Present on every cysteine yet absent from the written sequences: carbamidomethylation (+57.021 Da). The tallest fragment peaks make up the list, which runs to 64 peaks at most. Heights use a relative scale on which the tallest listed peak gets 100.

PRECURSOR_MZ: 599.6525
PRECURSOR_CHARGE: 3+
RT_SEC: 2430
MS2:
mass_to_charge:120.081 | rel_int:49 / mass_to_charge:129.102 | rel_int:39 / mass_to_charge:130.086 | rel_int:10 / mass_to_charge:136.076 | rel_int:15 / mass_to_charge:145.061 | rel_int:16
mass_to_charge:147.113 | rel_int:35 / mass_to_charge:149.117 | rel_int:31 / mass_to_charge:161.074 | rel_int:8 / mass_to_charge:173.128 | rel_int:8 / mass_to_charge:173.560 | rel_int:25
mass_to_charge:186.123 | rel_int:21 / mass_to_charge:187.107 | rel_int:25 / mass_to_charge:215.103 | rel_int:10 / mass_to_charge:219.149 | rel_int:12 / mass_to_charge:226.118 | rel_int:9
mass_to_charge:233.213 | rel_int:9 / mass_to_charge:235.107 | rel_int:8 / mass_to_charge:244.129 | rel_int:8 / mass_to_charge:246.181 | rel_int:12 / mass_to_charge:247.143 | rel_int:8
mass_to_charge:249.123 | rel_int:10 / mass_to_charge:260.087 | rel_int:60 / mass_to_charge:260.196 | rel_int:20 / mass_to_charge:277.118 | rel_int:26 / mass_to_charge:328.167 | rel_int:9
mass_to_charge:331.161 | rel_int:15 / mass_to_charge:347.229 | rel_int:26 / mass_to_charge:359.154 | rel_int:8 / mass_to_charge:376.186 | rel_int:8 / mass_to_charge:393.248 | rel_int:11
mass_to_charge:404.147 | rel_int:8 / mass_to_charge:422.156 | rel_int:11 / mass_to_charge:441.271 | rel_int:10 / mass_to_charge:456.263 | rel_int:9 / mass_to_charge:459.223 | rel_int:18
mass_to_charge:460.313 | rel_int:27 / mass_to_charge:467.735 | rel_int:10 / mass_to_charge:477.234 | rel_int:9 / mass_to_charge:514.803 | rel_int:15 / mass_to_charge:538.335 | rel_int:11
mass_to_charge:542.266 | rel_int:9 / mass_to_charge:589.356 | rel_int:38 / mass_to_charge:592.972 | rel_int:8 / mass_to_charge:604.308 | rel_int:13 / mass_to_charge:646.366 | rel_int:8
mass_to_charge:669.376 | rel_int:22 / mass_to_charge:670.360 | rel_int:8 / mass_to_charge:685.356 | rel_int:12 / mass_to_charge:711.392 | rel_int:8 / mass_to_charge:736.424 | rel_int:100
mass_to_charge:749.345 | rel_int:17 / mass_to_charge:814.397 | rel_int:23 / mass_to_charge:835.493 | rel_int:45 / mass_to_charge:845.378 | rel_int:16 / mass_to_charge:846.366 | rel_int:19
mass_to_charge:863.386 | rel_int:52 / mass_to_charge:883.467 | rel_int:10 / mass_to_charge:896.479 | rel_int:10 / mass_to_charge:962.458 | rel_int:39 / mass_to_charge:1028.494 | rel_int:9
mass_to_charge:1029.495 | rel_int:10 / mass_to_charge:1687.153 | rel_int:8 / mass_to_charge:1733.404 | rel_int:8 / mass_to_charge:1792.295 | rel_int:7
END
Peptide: SGDVFDKNVVFEISIK
Posterior probability: 98%
PTMs: none | Theoretical neutral mass: 1795.9356 Da | Share of listed intensity explained: 65% | Bonds covered: 13 of 15 | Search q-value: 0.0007 | Neutral mass: 1795.936 Da | Order not fixed by the main ion series: S1-G2, D6-K7
Interpreted peaks: 147.113 = y1 +K; 260.196 = y2 +I; 347.229 = y3 +S; 460.313 = y4 +I; 589.356 = y5 +E; 736.424 = y6 +F; 835.493 = y7 +V; 646.366 = y11²⁺; 145.061 = b2 +SG; 260.087 = b3 +D; 359.154 = b4 +V; 749.345 = b7 +FDK; 863.386 = b8 +N; 962.458 = b9 +V; 129.102 = y1-H2O; 130.086 = y1-NH3; 711.392 = y12-NH3²⁺; 845.378 = b8-H2O; 846.366 = b8-NH3; 331.161 = a4; 187.107 = internal DV-CO; 215.103 = internal DV; 219.149 = internal VF-CO; 244.129 = internal DK; 247.143 = internal VF; 249.123 = internal FE-CO; 277.118 = internal FE; 376.186 = internal VFE; 477.234 = internal FEIS; 120.081 = imm F

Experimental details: The proteins underwent trypsin digestion. The measurements were made on Orbitrap Fusion.